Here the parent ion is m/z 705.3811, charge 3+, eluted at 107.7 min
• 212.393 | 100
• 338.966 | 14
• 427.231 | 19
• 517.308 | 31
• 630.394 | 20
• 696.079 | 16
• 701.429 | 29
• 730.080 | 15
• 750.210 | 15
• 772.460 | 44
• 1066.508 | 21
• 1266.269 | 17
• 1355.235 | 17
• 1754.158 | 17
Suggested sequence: TSHNLAELEAYLAALTQLR, probability 90%
Elemental formula: C93H152N26O30
Calculated monoisotopic mass: 2113.1168 Da
Intensity explained: 39%
Cleavages seen: 5 of 18
Neutral mass: 2113.121 Da
Order not shown by the fragments: T1-A10, Y11-L12, T16-R19
Interpreted peaks: y4 (517.308) | y5 (630.394) | y6 (701.429) | y7 (772.460) | b10 (1066.508)

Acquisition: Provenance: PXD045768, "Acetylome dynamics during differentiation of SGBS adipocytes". The sample analysed here came from Homo sapiens. Sample details: strain: SGBS; material: differentiating adipocytes (cells); treatment: adipogenic differentiation; extract: acetyl-lysine immunoaffinity enriched peptides. Digestion of the proteins employed trypsin. Source instrument: Q Exactive HF.